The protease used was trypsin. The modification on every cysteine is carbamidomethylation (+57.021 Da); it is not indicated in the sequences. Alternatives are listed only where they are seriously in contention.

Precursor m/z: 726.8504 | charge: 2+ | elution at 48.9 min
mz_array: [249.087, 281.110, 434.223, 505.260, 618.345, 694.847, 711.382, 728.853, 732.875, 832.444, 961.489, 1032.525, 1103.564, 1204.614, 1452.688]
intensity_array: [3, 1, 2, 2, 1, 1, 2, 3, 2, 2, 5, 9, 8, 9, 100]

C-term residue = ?
K (lysine).

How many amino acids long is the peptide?
It has 14 residues.

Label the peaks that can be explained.
434.223 y4, 505.260 y5 +A, 618.345 y6 +L, 832.444 y8 +DV, 961.489 y9 +E, 1032.525 y10 +A, 1103.564 y11 +A, 1204.614 y12 +T, 249.087 b2 +M(ox)T, 694.847 precursor-CH4SO++, 1452.688 precursor

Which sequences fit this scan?
M(ox)TTAAEDVLATADK - secure

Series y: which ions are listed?
y4, y5, y6, y8, y9, y10, y11 and y12.

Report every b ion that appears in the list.
b2.

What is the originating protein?
Glutamate dehydrogenase (CPM_1207, A0A1N5V2F4), residues 376 to 389.